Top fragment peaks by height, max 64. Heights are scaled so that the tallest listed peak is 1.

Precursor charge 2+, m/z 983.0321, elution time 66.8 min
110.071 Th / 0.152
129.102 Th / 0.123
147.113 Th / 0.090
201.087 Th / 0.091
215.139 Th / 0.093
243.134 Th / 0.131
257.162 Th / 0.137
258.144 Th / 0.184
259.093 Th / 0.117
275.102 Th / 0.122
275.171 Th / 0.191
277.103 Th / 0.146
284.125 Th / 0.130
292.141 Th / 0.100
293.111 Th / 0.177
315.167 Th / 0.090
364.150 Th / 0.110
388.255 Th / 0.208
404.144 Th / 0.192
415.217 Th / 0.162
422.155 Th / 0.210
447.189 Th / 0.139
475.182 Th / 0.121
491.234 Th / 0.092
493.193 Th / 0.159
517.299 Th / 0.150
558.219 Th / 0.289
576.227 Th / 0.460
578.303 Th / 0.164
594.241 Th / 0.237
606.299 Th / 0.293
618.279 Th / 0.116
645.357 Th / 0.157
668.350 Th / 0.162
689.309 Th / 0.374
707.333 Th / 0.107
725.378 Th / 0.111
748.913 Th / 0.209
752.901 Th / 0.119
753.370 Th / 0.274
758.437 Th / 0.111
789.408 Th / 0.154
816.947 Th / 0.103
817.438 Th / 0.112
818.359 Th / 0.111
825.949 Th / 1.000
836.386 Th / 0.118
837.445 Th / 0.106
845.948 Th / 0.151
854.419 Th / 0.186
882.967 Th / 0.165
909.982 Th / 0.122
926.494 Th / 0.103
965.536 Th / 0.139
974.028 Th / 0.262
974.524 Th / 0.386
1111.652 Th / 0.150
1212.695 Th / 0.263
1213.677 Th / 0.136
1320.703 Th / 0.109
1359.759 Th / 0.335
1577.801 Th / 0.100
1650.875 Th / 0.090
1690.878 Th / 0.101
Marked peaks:
m/z 147.11: y1 +K
m/z 275.17: y2 +Q
m/z 388.26: y3 +L
m/z 517.30: y4 +E
m/z 645.36: y5 +Q
m/z 758.44: y6 +L
m/z 1111.65: y9 +KPQ
m/z 1212.70: y10 +T
m/z 1359.76: y11 +F
m/z 748.91: y12++ +H
m/z 1650.88: y14 +PG
m/z 825.95: y14++
m/z 882.97: y15++ +N
m/z 926.49: y16++ +S
m/z 315.17: b3 +LSN
m/z 606.30: b6 +PGH
m/z 753.37: b7 +F
m/z 854.42: b8 +T
m/z 1320.70: b12
m/z 1577.80: b14 +QE
m/z 789.41: b14++
m/z 1690.88: b15 +L
m/z 845.95: b15++
m/z 909.98: b16++ +Q
m/z 129.10: y1-H2O
m/z 257.16: y2-H2O
m/z 258.14: y2-NH3
m/z 965.54: y8-H2O
m/z 816.95: y14-H2O++
m/z 817.44: y14-NH3++
m/z 837.45: b15-NH3++
m/z 578.30: a6
m/z 974.03: prec-H2O++
m/z 974.52: prec-NH3++
m/z 215.14: int. EL-CO
m/z 243.13: int. EL
m/z 292.14: int. PGH
m/z 668.35: int. PGHFTK
m/z 110.07: imm(H)
Candidate: LSNPGHFTKPQLQELQK (confidence 99%)
Elemental formula: C88H141N25O26
Theoretical neutral mass: 1964.0480 Da
Precursor error: +0.9 ppm
Matched intensity: 63%
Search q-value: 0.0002

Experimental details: Sampled organism(s): Aedes aegypti aegypti. Conditions of this sample: material: eggshell from mature ovarian follicles; extract: 6 M guanidine hydrochloride extraction, gel band; time: 4 days after blood meal. Proteins were subjected to digestion with trypsin. The data come from Q Exactive Plus.